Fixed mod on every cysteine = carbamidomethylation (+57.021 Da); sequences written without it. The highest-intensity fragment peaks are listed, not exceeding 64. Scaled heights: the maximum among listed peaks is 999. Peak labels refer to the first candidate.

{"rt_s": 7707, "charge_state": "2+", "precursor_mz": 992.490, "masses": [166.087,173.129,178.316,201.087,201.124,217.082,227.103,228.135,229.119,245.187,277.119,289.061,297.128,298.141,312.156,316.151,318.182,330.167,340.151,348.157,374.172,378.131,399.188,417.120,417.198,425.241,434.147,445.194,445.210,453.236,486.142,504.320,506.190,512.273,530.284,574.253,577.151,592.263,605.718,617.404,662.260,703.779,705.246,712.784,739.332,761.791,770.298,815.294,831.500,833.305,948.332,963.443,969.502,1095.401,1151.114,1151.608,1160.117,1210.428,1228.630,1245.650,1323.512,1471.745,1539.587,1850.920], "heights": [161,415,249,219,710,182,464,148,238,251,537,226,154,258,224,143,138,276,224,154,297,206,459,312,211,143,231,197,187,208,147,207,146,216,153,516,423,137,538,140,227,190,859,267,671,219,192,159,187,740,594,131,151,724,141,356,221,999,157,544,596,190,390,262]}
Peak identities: 166.087: y1 +F; 739.332: y6; 504.320: b4; 617.404: b5 +L; 831.500: b7 +DV; 1245.650: b11; 1471.745: b13 +PE; 277.119: y2-H2O; 348.157: y3-H2O; 1228.630: b11-NH3
Match: YIKVLDVNDNAPEFAEF, 90%
Formula: C92H134N20O29
Calculated monoisotopic mass: 1982.9626 Da
Backbone bonds with an ion: 6 of 16
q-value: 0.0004
Organism: Homo sapiens
Order not fixed by the main ion series: Y1-V4, D6-V7, N8-A11, P12-E13, F14-E16

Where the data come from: Sample source (organism): Homo sapiens. Conditions of this sample: method: Orbitrap Fusion Lumos, chymotrypsin digest, EThcD. Proteolytic enzyme: chymotrypsin. Note that fragmentation was by HCD.